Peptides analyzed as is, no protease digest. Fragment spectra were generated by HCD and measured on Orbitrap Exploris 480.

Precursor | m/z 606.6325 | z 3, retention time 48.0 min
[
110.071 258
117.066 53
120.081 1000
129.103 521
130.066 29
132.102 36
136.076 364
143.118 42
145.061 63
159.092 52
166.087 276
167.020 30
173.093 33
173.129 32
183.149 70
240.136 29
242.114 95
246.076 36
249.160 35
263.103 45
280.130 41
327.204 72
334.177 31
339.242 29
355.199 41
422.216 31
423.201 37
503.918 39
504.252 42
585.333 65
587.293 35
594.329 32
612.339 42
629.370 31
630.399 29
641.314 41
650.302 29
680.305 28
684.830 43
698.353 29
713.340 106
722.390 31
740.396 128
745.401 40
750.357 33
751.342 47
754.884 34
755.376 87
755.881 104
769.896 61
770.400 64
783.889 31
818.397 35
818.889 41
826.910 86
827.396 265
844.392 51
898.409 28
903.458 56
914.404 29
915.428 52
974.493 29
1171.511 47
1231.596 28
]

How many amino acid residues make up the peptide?
Length: 16 residues.

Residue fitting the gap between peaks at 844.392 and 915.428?
The peaks are 71.036 apart, matching alanine (A) with residue mass 71.037.

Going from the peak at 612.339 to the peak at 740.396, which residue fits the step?
Difference 128.057, in line with glutamine (Q) (residue mass 128.059).

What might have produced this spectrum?
  SGPLKEQYAQEHGLNF, probability 99%

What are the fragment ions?
imm(H) (110.071), a2 (117.066), imm(F) (120.081), imm(Y) (136.076), b2 (145.061), y1 (166.087), b3 (242.114), y2-NH3 (263.103), y2 (280.130), a4 (327.204), int PLK (339.242), b4 (355.199), int HGLN (422.216), y5 (587.293), b6-H2O (594.329), b6 (612.339), b12++ (684.830), b13++ (713.340), b7-H2O (722.390), b7 (740.396), b14++ (769.896), b14++ isotope (770.400), b15-NH3++ (818.397), b15++ (826.910), y7 (844.392), y8-NH3 (898.409), b8 (903.458), y8 (915.428), b9 (974.493), b11 (1231.596)

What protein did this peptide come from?
Phosphomevalonate kinase (PMVK, Q15126, Homo sapiens), residues 44 to 59.

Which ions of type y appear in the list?
y1, y2, y5, y7 and y8.

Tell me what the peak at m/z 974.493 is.
The peak at m/z 974.493 is assigned to b9, which represents the first 9 residues (SGPLKEQYA), charge 1+.